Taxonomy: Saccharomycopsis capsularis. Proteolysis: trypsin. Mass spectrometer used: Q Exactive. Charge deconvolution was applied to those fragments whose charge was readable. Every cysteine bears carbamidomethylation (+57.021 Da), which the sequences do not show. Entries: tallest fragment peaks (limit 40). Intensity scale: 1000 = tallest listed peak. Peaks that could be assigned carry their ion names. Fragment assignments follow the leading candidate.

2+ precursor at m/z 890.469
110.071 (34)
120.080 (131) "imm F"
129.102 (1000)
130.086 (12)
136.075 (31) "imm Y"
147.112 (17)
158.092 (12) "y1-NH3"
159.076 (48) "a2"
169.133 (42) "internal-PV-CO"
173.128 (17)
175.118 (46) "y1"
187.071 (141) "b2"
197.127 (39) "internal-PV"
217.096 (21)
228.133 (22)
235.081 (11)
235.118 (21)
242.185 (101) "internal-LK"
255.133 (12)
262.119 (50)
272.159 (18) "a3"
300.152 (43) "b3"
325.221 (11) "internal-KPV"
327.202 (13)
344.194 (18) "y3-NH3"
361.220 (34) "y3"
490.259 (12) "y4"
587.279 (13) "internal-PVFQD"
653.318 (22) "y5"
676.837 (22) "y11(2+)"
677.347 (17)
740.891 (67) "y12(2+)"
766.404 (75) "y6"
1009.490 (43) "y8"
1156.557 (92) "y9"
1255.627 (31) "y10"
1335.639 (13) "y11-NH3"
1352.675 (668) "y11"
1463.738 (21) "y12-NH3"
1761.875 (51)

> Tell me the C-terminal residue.
Arginine, symbol R.

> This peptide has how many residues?
Its length is 15 residues.

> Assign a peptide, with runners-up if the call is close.
  DALKPVFQDLYESVR, 99%

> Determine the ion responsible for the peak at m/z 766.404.
m/z 766.404 corresponds to y6, i.e. the last 6 residues (LYESVR), charge 1+.

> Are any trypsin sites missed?
Count: 0.

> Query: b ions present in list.
b2 and b3.